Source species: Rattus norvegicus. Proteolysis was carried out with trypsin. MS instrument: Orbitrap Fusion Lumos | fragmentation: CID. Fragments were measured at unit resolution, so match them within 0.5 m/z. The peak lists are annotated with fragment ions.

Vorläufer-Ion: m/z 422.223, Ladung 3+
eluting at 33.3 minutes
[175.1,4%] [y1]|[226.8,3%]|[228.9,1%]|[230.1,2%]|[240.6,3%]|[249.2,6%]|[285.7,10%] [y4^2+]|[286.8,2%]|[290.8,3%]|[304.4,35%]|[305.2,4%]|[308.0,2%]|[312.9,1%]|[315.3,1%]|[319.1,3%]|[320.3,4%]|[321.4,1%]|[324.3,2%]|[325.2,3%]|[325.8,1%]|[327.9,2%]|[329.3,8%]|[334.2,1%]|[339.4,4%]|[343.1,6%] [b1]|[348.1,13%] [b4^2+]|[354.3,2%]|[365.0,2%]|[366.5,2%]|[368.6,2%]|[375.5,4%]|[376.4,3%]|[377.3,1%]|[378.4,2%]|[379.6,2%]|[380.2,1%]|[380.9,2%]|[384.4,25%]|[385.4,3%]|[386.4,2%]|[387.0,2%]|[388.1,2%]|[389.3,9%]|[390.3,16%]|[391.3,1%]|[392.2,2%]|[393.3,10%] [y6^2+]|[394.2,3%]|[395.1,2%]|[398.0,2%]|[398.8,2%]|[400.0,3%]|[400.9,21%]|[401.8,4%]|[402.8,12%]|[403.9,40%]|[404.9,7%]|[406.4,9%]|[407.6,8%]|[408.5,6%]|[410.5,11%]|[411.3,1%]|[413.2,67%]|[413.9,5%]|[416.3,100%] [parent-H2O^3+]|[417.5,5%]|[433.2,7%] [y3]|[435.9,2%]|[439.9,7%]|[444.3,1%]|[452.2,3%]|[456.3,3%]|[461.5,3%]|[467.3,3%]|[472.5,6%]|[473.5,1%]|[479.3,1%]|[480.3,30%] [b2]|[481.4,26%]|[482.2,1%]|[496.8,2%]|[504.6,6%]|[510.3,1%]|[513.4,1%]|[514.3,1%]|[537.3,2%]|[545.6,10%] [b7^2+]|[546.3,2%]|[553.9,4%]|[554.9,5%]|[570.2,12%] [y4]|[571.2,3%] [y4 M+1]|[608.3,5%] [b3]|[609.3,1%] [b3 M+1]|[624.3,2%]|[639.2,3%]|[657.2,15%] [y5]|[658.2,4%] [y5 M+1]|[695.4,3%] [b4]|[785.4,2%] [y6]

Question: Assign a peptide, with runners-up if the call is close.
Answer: {"(tmt)-LHQSHEER": "secure, 99%"}

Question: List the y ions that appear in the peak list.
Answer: y1, y3, y4, y5 and y6.

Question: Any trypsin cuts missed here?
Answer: Zero.

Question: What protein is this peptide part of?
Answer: Ferritin heavy chain (Fth1, P19132), residues 57 to 64; the same sequence is also encoded elsewhere (other genes: 2).